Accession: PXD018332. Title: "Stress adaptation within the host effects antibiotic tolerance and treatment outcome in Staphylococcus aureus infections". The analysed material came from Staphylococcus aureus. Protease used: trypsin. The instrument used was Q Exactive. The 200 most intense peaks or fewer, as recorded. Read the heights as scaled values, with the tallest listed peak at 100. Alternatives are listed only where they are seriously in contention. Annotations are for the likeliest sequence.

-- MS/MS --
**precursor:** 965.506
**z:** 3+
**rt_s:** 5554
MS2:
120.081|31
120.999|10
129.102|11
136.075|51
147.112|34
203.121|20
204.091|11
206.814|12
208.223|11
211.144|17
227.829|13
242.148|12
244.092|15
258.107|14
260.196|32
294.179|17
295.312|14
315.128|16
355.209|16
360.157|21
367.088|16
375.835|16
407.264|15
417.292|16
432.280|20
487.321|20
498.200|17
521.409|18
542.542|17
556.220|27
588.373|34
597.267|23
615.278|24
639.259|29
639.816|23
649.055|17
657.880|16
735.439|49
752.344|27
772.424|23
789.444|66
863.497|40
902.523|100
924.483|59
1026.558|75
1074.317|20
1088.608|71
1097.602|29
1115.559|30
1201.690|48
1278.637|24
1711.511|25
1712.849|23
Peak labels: 147.112 -> y(1) +K; 260.196 -> y(2) +L; 432.280 -> y(4) +AT; 588.373 -> y(6) +GV; 789.444 -> y(8) +NS; 902.523 -> y(9) +I; 1088.608 -> y(10) +W; 1201.690 -> y(11) +L; 360.157 -> b(3) +MVE; 615.278 -> b(6) +PSA; 924.483 -> b(9) +PLV; 129.102 -> y(1)-H2O; 772.424 -> y(8)-NH3; 1026.558 -> y(19)-H2O++; 597.267 -> b(6)-H2O; 203.121 -> a(2); 211.144 -> int(PL); 407.264 -> int(PLVP); 556.220 -> int(PIDDD)
Peptide call: MVEPSAPLVPIDDDTLLWINSGVATLK (90%)
Modifications: none; Monoisotopic mass: 2893.5147 Da; Protein's organism: Staphylococcus aureus; Observed mass: 2893.496 Da; Order not shown by the fragments: M1-E3, P4-A6, P7-V9, P10-L16, N20-S21, G22-V23, A24-T25